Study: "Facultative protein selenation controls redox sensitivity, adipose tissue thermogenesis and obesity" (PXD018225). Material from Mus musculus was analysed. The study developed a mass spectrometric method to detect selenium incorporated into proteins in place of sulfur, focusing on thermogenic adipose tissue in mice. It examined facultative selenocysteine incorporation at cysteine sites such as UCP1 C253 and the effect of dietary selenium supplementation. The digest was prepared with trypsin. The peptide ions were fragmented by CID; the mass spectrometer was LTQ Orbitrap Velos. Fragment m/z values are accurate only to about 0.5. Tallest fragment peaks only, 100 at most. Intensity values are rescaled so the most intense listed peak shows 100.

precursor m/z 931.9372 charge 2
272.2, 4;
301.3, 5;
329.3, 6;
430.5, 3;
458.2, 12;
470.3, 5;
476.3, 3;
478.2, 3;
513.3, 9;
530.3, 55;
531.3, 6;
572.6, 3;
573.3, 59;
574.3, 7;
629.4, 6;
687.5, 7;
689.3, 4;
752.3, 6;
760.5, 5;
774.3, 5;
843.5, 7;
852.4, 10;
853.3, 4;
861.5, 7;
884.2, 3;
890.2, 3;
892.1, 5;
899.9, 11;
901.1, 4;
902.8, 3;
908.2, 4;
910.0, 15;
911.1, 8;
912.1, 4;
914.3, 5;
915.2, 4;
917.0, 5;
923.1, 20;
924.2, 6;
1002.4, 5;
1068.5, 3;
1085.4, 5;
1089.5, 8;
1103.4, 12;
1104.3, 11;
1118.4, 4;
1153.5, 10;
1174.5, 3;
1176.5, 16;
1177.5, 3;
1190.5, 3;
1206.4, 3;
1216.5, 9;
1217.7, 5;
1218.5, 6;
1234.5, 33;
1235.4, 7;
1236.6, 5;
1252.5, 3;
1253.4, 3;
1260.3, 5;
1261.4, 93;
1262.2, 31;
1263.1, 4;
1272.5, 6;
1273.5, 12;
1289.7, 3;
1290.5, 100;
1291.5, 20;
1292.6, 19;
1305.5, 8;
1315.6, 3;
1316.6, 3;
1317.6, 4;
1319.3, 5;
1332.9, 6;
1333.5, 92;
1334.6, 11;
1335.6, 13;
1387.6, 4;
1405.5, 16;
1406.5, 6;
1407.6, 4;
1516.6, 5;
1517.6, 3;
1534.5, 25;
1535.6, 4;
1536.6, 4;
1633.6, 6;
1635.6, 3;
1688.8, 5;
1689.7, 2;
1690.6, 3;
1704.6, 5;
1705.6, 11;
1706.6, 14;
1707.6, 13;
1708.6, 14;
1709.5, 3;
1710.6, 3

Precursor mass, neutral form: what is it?
Evaluating 2 × (m/z − 1.00728) gives 1861.860 Da.

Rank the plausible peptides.
[TMT6plex]-VEDNSC[Nethylmaleimide]TMVPGGGSR
Confidence: 99%

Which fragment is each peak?
1290.5 → y12
1333.5 → b9
573.3 → b3
530.3 → y6
1234.5 → b8
1534.5 → y14
923.1 → precursor-H2O^2+
1291.5 → y12 iso1
1176.5 → y11
1405.5 → y13
1103.4 → b7
458.2 → b2
1273.5 → y12-NH3
1334.6 → b9 iso1
1216.5 → b8-H2O
1305.5 → a9
1089.5 → y10
861.5 → y9
574.3 → b3 iso1
1235.4 → b8 iso1
329.3 → b1
629.4 → y7
1406.5 → y13 iso1
531.3 → y6 iso1
1272.5 → y12-H2O
1002.4 → b6
1085.4 → b7-H2O
774.3 → b5
301.3 → a1
760.5 → y8
1217.7 → b8-H2O iso1
1688.8 → b14
1516.6 → y14-H2O
1535.6 → y14 iso1
1206.4 → a8
1315.6 → b9-H2O
1177.5 → y11 iso1
1689.7 → b14 iso1

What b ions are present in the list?
b1, b2, b3, b5, b6, b7, b8, b9 and b14.

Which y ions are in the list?
y6, y7, y8, y9, y10, y11, y12, y13 and y14.